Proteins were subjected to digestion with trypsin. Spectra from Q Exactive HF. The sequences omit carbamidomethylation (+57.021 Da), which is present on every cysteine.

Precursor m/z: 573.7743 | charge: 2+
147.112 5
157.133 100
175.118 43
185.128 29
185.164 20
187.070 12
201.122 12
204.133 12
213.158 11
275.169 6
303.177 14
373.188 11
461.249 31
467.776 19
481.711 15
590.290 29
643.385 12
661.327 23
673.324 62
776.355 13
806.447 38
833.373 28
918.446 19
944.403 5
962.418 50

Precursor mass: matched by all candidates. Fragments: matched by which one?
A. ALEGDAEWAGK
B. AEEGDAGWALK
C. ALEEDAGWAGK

Pick A, ALEGDAEWAGK. The counts of b and y ions that match are 11 for A, 1 for B and 8 for C.

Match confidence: almost certain, 99%
Peaks accounted for: 147.112 y1, 157.133 a2, 185.128 b2, 187.070 internal-EG, 204.133 y2, 275.169 y3, 461.249 y4, 481.711 y9 2+, 590.290 y5, 661.327 y6, 776.355 y7, 833.373 y8, 944.403 y9-H2O, 962.418 y9